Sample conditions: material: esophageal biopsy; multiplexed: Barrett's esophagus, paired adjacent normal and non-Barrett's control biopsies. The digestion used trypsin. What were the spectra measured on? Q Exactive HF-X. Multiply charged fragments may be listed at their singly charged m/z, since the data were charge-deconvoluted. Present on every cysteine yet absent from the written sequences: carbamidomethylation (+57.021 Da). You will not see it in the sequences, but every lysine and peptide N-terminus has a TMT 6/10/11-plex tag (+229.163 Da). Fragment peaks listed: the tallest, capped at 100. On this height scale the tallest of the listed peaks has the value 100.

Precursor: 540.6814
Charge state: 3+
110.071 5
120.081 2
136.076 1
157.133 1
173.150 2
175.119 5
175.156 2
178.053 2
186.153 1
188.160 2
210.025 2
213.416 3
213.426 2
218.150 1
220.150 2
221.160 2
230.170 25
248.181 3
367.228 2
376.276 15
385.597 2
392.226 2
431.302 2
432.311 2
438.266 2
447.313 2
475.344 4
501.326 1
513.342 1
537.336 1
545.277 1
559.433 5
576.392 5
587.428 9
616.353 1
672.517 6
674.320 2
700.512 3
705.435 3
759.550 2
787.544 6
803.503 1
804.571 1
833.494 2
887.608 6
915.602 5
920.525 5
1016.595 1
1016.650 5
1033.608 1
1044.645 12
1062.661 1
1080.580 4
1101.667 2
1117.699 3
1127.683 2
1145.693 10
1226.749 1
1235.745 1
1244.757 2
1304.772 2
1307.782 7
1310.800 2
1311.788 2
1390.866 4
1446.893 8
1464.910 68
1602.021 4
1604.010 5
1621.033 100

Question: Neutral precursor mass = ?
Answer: 1619.022 Da. Working: subtract the proton mass 1.00728 from the m/z, then multiply by 3.

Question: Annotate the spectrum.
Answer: {"whole tag": 230.170, "y(1)": 376.276, "b(5)": 1044.645, "b(6)": 1145.693, "b(1)": 587.428, "a(4)": 887.608, "a(2)": 672.517, "b(3)": 787.544, "y(3)": 576.392, "a(1)": 559.433, "a(5)": 1016.650, "y(6)": 920.525, "b(4)": 915.602, "y(2)": 475.344, "y(4)": 705.435, "b(2)": 700.512, "a(6)": 1117.699, "b(6)-H2O": 1127.683, "y(5)": 833.494, "b(7)": 1244.757, "a(3)": 759.550, "y(7)": 1033.608, "b(7)-H2O": 1226.749}

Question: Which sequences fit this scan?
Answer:
* KISQETVK | 0.99

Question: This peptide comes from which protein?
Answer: Coiled-coil domain-containing protein 91 (CCDC91, Q7Z6B0), residues 364 to 371.

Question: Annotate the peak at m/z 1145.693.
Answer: m/z 1145.693 represents b(6), namely the first 6 residues (KISQET), charge 1+.

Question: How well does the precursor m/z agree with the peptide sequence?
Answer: The computed m/z is 540.6815; the error is therefore -0.2 ppm.